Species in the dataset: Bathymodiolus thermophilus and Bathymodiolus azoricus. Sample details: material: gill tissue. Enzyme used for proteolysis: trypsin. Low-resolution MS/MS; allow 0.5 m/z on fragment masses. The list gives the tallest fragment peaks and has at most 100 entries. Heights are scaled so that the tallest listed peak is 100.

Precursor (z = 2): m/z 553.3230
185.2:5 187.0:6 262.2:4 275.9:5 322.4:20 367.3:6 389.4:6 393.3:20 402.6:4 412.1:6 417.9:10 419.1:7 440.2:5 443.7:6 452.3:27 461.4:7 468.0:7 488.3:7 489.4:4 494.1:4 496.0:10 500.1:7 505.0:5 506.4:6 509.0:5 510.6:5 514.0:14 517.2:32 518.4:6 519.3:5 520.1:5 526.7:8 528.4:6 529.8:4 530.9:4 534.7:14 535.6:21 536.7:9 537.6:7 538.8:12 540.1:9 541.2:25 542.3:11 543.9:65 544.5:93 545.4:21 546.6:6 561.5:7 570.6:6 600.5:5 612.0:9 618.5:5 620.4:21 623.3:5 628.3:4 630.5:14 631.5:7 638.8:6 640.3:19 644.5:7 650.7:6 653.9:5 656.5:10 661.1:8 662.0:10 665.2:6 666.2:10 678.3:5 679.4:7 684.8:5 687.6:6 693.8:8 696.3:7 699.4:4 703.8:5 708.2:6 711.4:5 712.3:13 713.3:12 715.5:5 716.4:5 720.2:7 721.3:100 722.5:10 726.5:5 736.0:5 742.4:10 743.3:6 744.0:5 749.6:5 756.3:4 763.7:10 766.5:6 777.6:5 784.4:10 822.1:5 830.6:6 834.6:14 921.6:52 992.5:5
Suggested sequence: IASLTNLAFR 99%
Modifications: none; Chemical formula: C50H84N14O14; Theoretical neutral mass: 1104.6291 Da; Error: +2.1 ppm; Matched intensity: 34%; Bond coverage: 7 of 9; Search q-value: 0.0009; Residues the ladder does not order: I1-A2, F9-R10
Annotated peaks:
m/z 185.2: b2
m/z 322.4: y2
m/z 367.3: b4-H2O
m/z 393.3: y3
m/z 417.9: y7++
m/z 506.4: y4
m/z 544.5: p-H2O++
m/z 600.5: b6
m/z 620.4: y5
m/z 721.3: y6
m/z 722.5: y6 iso1
m/z 766.5: b8-H2O
m/z 784.4: b8
m/z 834.6: y7
m/z 921.6: y8